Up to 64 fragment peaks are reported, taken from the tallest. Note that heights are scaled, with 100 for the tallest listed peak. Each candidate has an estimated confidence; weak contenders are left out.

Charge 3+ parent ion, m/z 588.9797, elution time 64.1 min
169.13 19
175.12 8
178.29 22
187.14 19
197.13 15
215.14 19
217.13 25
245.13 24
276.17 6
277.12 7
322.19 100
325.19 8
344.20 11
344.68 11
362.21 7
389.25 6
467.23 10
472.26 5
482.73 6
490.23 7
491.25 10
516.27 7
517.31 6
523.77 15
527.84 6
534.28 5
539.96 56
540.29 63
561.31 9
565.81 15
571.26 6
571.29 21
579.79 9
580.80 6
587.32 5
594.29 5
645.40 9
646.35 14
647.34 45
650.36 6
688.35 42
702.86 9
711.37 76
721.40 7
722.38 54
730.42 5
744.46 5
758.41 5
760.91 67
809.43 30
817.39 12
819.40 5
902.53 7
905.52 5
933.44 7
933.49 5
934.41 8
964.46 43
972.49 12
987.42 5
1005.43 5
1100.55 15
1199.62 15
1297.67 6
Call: FPVQYVNRPNLDFR (0.99)
Modified residues: none; Molecular formula: C82H121N23O21; Monoisotopic mass: 1763.9107 Da; Explained intensity: 59%; Backbone bonds with an ion: 8 of 13; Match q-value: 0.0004; From protein: Sulfate adenylyltransferase subunit 1 (cysN, Q8X7X7); Position in protein: 248-261; Protein's organism: Escherichia coli
Explained peaks:
169.13 19 internal PV-CO
175.12 8 y1
178.29 22 none
187.14 19 none
197.13 15 internal PV
215.14 19 none
217.13 25 a2
245.13 24 b2
276.17 6 none
277.12 7 none
322.19 100 y2
325.19 8 internal PVQ
344.20 11 b3
344.68 11 none
362.21 7 none
389.25 6 none
467.23 10 none
472.26 5 b4
482.73 6 none
490.23 7 internal NLDF
491.25 10 none
516.27 7 y8^2
517.31 6 none
523.77 15 none
527.84 6 none
534.28 5 none
539.96 56 y13^3
540.29 63 y13^3 isotope
561.31 9 none
565.81 15 y9^2
571.26 6 none
571.29 21 none
579.79 9 none
580.80 6 none
587.32 5 internal PVQYV
594.29 5 none
645.40 9 none
646.35 14 none
647.34 45 y10^2
650.36 6 none
688.35 42 none
702.86 9 y11-NH3^2
711.37 76 y11^2
721.40 7 none
722.38 54 b12^2
730.42 5 none
744.46 5 none
758.41 5 none
760.91 67 y12^2
809.43 30 y13^2
817.39 12 none
819.40 5 none
902.53 7 none
905.52 5 none
933.44 7 none
933.49 5 none
934.41 8 none
964.46 43 none
972.49 12 none
987.42 5 none
1005.43 5 none
1100.55 15 none
1199.62 15 none
1297.67 6 none

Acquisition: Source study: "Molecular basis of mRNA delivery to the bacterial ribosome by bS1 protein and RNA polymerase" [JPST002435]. The analysed material came from Escherichia coli. Sample conditions: fraction: peptide SEC fraction 11. Digestion of the proteins employed trypsin. Note that the data were acquired on Orbitrap Fusion Lumos with HCD fragmentation.